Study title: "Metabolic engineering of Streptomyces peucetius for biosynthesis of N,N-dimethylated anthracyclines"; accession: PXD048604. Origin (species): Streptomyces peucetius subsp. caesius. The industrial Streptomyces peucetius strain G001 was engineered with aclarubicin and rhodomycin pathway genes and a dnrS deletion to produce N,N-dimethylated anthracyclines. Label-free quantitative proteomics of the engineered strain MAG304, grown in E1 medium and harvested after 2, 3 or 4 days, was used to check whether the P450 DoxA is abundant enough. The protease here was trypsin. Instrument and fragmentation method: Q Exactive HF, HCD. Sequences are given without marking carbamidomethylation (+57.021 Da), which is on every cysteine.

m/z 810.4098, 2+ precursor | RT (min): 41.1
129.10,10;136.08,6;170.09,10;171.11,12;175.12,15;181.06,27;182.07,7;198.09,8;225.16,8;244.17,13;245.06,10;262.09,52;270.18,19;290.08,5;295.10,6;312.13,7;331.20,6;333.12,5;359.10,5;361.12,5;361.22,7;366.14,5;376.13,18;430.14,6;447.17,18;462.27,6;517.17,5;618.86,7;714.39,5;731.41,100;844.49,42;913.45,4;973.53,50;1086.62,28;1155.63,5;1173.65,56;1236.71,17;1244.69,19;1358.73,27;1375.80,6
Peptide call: NM[+15.9949]NASLELPTATSVR, probability 0.99
Formula: C66H114N20O25S | Calculated monoisotopic mass: 1618.7985 Da | Error: +4.1 ppm | Backbone bonds with an ion: 10 of 14 | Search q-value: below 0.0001 | Protein match: Multifunctional oxoglutarate decarboxylase/oxoglutarate dehydrogenase thiamine pyrophosphate-binding subunit/dihydrolipoyllysine-residue succinyltransferase subunit (OGH68_24680, A0ABY6IBF5) | Location: 157-171 | Stretches of unproven order: N1-M2, P9-A11, S13-V14
Peak annotations:
175.12  y1
198.09  b2-64
245.06  b2-17
262.09  b2
312.13  b3-64
333.12  int(M[+15.9949]NA)
359.10  b3-17
361.22  y3
376.13  b3
430.14  b4-17
447.17  b4
462.27  y4
517.17  b5-17
731.41  y7
844.49  y8
973.53  y9
1086.62  y10
1173.65  y11
1244.69  y12
1358.73  y13